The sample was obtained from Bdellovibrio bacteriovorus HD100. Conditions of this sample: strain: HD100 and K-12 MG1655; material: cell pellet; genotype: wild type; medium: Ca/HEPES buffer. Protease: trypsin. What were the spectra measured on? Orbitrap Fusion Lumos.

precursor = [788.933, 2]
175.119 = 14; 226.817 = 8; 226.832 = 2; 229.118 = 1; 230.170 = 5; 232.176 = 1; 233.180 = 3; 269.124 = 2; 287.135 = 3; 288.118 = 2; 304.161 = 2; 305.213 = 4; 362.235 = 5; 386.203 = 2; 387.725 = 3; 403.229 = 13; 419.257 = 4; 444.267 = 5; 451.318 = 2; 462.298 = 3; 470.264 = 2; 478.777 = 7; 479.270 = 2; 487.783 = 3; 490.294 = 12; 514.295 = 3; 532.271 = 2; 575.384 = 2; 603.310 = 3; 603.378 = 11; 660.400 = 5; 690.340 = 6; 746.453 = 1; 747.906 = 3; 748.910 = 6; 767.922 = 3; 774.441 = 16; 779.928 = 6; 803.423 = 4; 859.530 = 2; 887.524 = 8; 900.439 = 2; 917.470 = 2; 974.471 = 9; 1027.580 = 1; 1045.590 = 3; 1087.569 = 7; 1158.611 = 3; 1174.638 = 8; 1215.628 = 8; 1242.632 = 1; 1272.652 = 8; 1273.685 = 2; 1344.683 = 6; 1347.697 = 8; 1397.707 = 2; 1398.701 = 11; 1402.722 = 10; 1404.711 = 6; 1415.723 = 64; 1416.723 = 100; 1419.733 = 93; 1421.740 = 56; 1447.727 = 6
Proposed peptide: (+304.21)-GGALGNISAEVER
Reliability: very high, 99%
Explained intensity: 27%
Protein: NolG efflux transporter (nolG, Q6MM46)
Location: 817-829
Organism: Bdellovibrio bacteriovorus
Observed mass: 1575.851 Da
Order taken from the database: none
What each peak is: y1 = 175.119, y2 = 304.161, y3 = 403.229, y4 = 532.271, y5 = 603.310, y6 = 690.340, y7 = 803.423, y8 = 917.470, y10 = 1087.569, y11 = 1158.611, y12 = 1215.628, b1 = 362.235, b2 = 419.257, b3 = 490.294, b4 = 603.378, b5 = 660.400, b6 = 774.441, b7 = 887.524, b9 = 1045.590, b10 = 1174.638, y2-NH3 = 287.135, y3-NH3 = 386.203, y8-NH3 = 900.439, b9-H2O = 1027.580, a3 = 462.298, a4 = 575.384, a7 = 859.530, parent-H2O^2 = 779.928, SAE internal = 288.118, cleaved tag = 305.213